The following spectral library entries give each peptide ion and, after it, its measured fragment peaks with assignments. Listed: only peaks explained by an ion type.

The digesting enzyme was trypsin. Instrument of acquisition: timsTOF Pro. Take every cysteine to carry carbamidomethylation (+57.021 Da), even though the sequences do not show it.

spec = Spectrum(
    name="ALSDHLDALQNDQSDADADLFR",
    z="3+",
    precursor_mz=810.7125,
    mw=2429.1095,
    peaks=[
    (1137.51, 81, "y10"),
    (1123.49, 85, "y20++"),
    (1114.97, 76, "y20-NH3++"),
    (1064.52, 133, "b10"),
    (1009.46, 515, "y9"),
    (936.48, 262, "b9"),
    (922.42, 557, "y8"),
    (839.36, 77, "b16-NH3++"),
    (823.39, 168, "b8"),
    (807.40, 432, "y7"),
    (805.04, 247, "precursor-NH3+++"),
    (752.35, 108, "b7"),
    (736.36, 999, "y6"),
    (711.33, 155, "b13++"),
    (647.30, 182, "b12++"),
    (638.30, 222, "b12-H2O++"),
    (637.33, 284, "b6"),
    (621.33, 339, "y5"),
    (617.77, 97, "y11-H2O++"),
    (589.79, 103, "b11++"),
    (550.30, 80, "y4"),
    (532.78, 94, "b10++"),
    (395.20, 77, "y7-H2O++"),
    (366.18, 124, "DHL internal"),
    (358.13, 107, "QND internal")
]
)
Confidence: 99%

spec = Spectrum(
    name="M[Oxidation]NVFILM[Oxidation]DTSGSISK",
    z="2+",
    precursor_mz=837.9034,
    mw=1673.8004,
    peaks=[
    (1314.67, 275, "y12"),
    (1250.66, 156, "y12-CH4SO"),
    (1167.58, 631, "y11"),
    (1054.51, 999, "y10"),
    (990.51, 248, "y10-CH4SO"),
    (941.42, 636, "y9"),
    (794.38, 755, "y8"),
    (717.36, 171, "b6-NH3"),
    (679.37, 279, "y7"),
    (621.30, 190, "b5"),
    (604.29, 313, "b5-NH3"),
    (593.31, 177, "a5"),
    (578.32, 139, "y6"),
    (508.22, 296, "b4"),
    (491.28, 123, "y5"),
    (480.23, 251, "a4"),
    (361.15, 955, "b3"),
    (333.16, 126, "a3"),
    (262.08, 160, "b2")
]
)
Confidence: 99%

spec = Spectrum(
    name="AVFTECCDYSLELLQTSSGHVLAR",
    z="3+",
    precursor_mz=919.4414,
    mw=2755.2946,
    peaks=[
    (2756.30, 442, "precursor"),
    (2586.19, 999, "y22"),
    (2568.18, 243, "y22-H2O"),
    (2439.12, 796, "y21"),
    (2338.07, 448, "y20"),
    (2320.05, 105, "y20-H2O"),
    (2209.03, 766, "y19"),
    (2191.01, 64, "y19-H2O"),
    (2049.00, 324, "y18"),
    (1888.97, 139, "y17"),
    (1773.95, 76, "y16"),
    (1523.85, 91, "y14"),
    (1475.58, 35, "b12"),
    (1169.54, 204, "y20++"),
    (1168.64, 184, "y11"),
    (1146.42, 28, "b9"),
    (1055.56, 255, "y10"),
    (1038.53, 89, "y10-NH3"),
    (983.36, 22, "b8"),
    (927.50, 253, "y9"),
    (826.45, 184, "y8"),
    (806.45, 55, "y15++ isotope"),
    (805.94, 50, "y15++"),
    (739.42, 95, "y7"),
    (708.30, 37, "b6"),
    (652.39, 51, "y6"),
    (641.86, 45, "y12++ isotope"),
    (641.37, 37, "y12++"),
    (565.14, 24, "ECCD internal"),
    (548.27, 42, "b5"),
    (530.26, 109, "b5-H2O"),
    (519.28, 30, "y10-H2O++"),
    (419.23, 65, "b4"),
    (413.73, 21, "y8++"),
    (401.22, 33, "b4-H2O"),
    (378.16, 20, "FTE internal"),
    (359.24, 30, "y3"),
    (318.18, 194, "b3"),
    (246.16, 21, "y2")
]
)
Confidence: 99%

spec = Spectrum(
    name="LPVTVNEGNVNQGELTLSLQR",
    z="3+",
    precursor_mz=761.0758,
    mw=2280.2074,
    peaks=[
    (1451.72, 66, "b14"),
    (1258.68, 42, "y11"),
    (1247.62, 124, "b12-H2O"),
    (1241.65, 84, "y11-NH3"),
    (1144.63, 166, "y10"),
    (1137.59, 167, "b11"),
    (1109.59, 53, "a11"),
    (1023.55, 102, "b10"),
    (1016.57, 714, "y9"),
    (998.55, 47, "y9-H2O"),
    (995.55, 53, "a10"),
    (959.55, 234, "y8"),
    (924.47, 514, "b9"),
    (907.46, 54, "b9-NH3"),
    (830.51, 818, "y7"),
    (810.44, 171, "b8"),
    (753.41, 264, "b7"),
    (717.42, 999, "y6"),
    (624.37, 77, "b6"),
    (616.38, 500, "y5"),
    (563.82, 117, "y10-H2O++"),
    (510.33, 195, "b5"),
    (503.29, 491, "y4"),
    (492.31, 67, "b5-H2O"),
    (416.26, 111, "y3"),
    (411.26, 48, "b4"),
    (397.24, 58, "PVTV internal"),
    (393.25, 43, "b4-H2O"),
    (303.18, 61, "y2")
]
)
Confidence: 99%